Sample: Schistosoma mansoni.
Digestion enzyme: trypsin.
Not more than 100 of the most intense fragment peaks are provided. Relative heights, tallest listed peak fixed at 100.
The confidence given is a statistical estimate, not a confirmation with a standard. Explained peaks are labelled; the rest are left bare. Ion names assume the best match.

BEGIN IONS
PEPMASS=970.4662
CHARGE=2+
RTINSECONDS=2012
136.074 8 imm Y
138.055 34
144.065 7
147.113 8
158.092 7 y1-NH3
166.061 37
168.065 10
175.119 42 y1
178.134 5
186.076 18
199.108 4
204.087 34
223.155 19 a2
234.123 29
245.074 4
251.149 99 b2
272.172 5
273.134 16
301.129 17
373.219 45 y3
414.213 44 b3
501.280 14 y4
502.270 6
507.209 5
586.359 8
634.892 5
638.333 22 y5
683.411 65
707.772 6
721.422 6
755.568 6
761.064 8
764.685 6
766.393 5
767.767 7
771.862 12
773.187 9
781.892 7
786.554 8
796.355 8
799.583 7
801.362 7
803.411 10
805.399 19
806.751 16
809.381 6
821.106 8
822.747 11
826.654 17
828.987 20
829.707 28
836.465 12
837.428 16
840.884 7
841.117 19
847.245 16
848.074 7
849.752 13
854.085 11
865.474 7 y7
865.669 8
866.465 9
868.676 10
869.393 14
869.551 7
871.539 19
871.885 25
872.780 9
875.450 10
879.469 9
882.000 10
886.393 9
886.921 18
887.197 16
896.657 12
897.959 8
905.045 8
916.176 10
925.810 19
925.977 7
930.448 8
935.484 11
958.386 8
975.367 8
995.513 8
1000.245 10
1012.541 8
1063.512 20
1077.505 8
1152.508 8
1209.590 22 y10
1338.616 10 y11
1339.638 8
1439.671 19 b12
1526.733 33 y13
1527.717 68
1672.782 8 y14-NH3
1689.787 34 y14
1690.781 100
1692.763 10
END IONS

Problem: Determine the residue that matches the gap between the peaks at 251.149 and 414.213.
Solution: The gap is 163.064, which matches tyrosine (Y), residue mass 163.063.

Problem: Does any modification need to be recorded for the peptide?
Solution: Negative.

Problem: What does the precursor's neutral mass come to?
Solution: The expression (m/z − 1.00728) × 2 evaluates to 1938.918 Da.

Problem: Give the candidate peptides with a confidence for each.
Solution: IHYSTENTENIHQPTR
ID confidence: confident, 99%